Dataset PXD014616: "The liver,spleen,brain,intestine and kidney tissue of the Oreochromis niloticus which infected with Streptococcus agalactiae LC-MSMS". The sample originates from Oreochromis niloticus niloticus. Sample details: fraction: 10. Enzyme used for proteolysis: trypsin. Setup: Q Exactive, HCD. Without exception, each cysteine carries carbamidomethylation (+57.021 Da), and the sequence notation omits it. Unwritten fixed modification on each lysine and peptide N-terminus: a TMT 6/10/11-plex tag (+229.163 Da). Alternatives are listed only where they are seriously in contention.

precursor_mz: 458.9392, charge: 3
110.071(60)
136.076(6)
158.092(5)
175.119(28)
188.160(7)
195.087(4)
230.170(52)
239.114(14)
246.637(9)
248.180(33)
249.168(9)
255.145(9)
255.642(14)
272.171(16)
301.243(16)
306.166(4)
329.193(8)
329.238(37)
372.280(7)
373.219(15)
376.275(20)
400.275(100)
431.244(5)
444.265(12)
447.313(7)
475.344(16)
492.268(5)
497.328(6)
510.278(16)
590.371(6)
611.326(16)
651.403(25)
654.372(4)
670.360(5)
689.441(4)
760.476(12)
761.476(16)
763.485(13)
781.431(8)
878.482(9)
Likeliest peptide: VAPPGLTHTPR
Match probability: 99%
Molecular formula: C59[13C]4H104N17[15N]O16 | Theoretical neutral mass: 1373.7982 Da | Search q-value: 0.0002 | Protein match: Sodium/potassium-transporting ATPase subunit beta (atp1b1b, A0A669B0P0) | Residues: 71-81 | Protein's organism: Oreochromis niloticus | Residues the ladder does not order: none
Peak assignments: imm(H) = 110.07, y1-17 = 158.09, y1 = 175.12, whole tag = 230.17, int. TH = 239.11, y4-18^2 = 246.64, y2-17 = 255.15, y4^2 = 255.64, y2 = 272.17, a1 = 301.24, y5^2 = 306.17, b1 = 329.24, a2 = 372.28, y3 = 373.22, b2 = 400.28, y4-18 = 492.27, b3 = 497.33, y4 = 510.28, y5 = 611.33, b5 = 651.40, y7 = 781.43, y8 = 878.48